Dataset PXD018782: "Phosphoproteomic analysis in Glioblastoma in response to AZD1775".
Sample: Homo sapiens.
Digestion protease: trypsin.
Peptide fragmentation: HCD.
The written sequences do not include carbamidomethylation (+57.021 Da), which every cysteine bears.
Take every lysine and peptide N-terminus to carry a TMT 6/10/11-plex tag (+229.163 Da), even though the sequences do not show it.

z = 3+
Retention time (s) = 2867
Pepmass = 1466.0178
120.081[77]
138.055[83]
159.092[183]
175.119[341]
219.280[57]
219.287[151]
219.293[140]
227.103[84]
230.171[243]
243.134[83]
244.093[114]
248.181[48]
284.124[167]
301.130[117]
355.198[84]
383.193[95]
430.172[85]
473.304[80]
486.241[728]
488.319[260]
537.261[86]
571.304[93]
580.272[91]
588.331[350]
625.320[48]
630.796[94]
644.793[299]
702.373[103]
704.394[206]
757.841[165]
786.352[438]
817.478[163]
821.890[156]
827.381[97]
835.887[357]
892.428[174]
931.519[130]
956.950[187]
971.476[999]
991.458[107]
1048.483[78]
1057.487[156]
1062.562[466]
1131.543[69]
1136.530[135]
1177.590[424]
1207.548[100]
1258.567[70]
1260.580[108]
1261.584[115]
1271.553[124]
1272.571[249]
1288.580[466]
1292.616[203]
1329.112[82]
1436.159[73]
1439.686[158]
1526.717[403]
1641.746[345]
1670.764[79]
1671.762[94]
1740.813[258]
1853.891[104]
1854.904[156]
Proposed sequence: SRDNGPDGMEPEGVIESNWNEIVDSFDDMNLSESLLR
Estimated confidence: very high, 99%
Modified residues: only the fixed ones
Calculated mass: 4395.0110 Da
Precursor mass error: +4.7 ppm
Bonds covered: 26 of 36
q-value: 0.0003
Source protein: Eukaryotic initiation factor 4A-I (EIF4A1, P60842)
Taxon: Homo sapiens
Precursor neutral mass: 4395.032 Da
Assigned peaks:
ion	m/z
y1 +R	175.119
y4 +SLL	488.319
y6 +SE	704.394
y7 +L	817.478
y8 +N	931.519
y9 +M	1062.562
y10 +D	1177.590
y11 +D	1292.616
y12 +F	1439.686
y13 +S	1526.717
y14 +D	1641.746
y15 +V	1740.813
y16 +I	1853.891
b2 +SR	473.304
b3 +D	588.331
b4 +N	702.373
b7 +GPD	971.476
b7++	486.241
b9++ +GM	580.272
b10 +E	1288.580
b10++	644.793
b12++ +PE	757.841
b13++ +G	786.352
b14 +V	1670.764
b14++	835.887
b15++ +I	892.428
b16++ +E	956.950
b18++ +SN	1057.487
b20++ +WN	1207.548
b3-NH3	571.304
b10-NH3	1271.553
b14-NH3++	827.381
b17-H2O++	991.458
b18-H2O++	1048.483
a10	1260.580
int. EP	227.103
int. IE	243.134
int. NE	244.093
int. PEG	284.124
int. NW	301.130
int. PEGV	383.193
int. WNE	430.172
int. PEGVIE	625.320
imm. F	120.081
imm. W	159.092
whole tag	230.171
a10 isotope	1261.584
b14 isotope	1671.762
y16 isotope	1854.904